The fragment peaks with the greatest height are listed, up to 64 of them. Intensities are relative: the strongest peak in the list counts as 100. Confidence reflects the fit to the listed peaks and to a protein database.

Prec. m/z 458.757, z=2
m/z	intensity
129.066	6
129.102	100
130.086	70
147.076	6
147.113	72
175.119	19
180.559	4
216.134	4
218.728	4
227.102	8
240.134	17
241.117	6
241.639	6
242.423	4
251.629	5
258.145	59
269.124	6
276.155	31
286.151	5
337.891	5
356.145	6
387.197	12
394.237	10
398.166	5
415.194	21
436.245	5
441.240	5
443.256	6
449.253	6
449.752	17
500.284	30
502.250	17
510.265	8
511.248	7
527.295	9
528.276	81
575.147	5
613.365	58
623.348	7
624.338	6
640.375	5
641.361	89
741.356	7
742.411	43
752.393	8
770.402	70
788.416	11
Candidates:
1) EREILEK - 95%
Mods: none | Measured neutral mass: 915.499 Da
Marked peaks:
147.113,y1
276.155,y2
394.237,y6++
286.151,b2
415.194,b3
528.276,b4
641.361,b5
770.402,b6
129.102,y1-H2O
130.086,y1-NH3
258.145,y2-H2O
269.124,b2-NH3
398.166,b3-NH3
510.265,b4-H2O
511.248,b4-NH3
623.348,b5-H2O
624.338,b5-NH3
752.393,b6-H2O
387.197,a3
500.284,a4
613.365,a5
742.411,a6
449.752,parent-H2O++

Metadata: Taxon: Marchantia polymorpha. The enzyme used for digestion was trypsin. Instrument = Orbitrap Exploris 480; fragmentation = HCD.